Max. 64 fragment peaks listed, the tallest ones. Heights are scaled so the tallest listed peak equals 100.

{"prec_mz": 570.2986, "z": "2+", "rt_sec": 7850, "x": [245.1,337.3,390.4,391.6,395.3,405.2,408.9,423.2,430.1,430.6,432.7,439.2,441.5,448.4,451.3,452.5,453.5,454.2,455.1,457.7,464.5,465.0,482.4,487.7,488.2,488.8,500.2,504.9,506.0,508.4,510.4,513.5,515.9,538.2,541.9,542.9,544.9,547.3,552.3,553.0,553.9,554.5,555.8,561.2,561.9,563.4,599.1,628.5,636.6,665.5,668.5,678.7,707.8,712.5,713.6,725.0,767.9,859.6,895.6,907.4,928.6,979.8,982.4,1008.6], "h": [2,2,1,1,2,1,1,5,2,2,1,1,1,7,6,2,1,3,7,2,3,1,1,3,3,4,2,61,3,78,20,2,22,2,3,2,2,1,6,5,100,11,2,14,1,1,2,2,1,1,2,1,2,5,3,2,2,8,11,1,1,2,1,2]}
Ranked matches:
1. [+304.2071]-RGGGGGGGGGF (95%)
PTMs: a TMTpro tag on the N-terminus; Precursor error: +2.0 ppm; Bonds covered: 2 of 10; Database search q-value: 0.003; Protein match: Keratin, type II cytoskeletal 2 epidermal (Krt2, Q3TTY5); Residues: 11-21; Taxon: Mus musculus; Measured neutral mass: 1138.583 Da; Order not fixed by the main ion series: R1-G4, G6-F11
Peak labels: 451.3: y6 | 452.5: y6 iso1 | 508.4: y7 | 561.2: parent-H2O(2+)

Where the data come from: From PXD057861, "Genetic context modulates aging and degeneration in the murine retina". Origin (species): Mus musculus. Digested with trypsin. Instrument: Orbitrap Eclipse (fragmentation by CID). Fragment tolerance: 0.5 m/z.